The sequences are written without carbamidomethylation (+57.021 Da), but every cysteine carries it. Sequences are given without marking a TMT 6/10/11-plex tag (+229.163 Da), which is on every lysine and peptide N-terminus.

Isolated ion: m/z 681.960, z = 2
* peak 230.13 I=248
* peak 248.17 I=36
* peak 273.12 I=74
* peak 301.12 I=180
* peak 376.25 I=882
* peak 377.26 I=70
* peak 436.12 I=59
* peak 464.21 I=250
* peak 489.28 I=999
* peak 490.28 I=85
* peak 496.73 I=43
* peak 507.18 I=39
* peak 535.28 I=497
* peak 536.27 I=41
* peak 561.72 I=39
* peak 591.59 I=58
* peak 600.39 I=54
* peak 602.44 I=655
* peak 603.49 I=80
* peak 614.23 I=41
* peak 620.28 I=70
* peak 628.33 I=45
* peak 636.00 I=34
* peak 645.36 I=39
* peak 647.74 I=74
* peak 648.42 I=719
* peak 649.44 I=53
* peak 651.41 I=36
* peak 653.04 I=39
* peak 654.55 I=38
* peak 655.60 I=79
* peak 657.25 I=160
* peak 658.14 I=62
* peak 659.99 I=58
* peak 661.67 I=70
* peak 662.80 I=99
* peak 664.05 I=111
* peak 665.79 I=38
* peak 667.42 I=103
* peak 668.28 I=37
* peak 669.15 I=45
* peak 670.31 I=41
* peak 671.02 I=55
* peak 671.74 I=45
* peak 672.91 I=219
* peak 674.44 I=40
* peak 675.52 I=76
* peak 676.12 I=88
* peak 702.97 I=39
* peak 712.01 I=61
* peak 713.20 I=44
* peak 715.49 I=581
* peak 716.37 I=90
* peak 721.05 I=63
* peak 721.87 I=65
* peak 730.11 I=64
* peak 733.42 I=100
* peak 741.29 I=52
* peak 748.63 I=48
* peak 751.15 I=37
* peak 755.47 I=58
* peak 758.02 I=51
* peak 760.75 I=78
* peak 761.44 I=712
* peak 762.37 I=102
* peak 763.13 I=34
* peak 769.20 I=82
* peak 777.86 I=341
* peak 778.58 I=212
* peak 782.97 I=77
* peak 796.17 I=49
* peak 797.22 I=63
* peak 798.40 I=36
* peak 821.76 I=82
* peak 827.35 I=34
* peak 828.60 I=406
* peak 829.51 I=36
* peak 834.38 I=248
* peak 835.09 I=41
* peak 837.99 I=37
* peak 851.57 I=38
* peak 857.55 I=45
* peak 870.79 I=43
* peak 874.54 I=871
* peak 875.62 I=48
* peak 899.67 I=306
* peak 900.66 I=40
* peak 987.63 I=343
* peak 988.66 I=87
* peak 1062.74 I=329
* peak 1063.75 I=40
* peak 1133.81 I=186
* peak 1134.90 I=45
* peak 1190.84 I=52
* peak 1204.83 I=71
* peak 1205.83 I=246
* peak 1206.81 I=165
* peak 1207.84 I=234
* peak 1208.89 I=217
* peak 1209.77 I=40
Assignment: YVVGLIIK
Confidence in the match: toss-up
Other candidates: LFASLLIK - long shot
More than one peptide fits the precursor and some of the fragments.
Measured neutral mass: 1361.905 Da
Matched peaks, taking the likeliest candidate:
376.25 → y1+
377.26 → y1+ 13C
464.21 → a2+
489.28 → y2+
490.28 → y2+ 13C
602.44 → y3+
603.49 → y3+ 13C
648.42 → b4+
649.44 → b4+ 13C
672.91 → parent-H2O++
715.49 → y4+
716.37 → y4+ 13C
733.42 → a5+
755.47 → y5-NH3+
761.44 → b5+
762.37 → b5+ 13C
874.54 → b6+
875.62 → b6+ 13C
987.63 → b7+
988.66 → b7+ 13C

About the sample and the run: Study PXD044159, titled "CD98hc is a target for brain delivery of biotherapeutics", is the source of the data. This sample is of Homo sapiens origin. Digestion was done with trypsin. Instrument: Orbitrap Fusion (fragmentation by CID). MS2 resolution: low (0.5 m/z tolerance).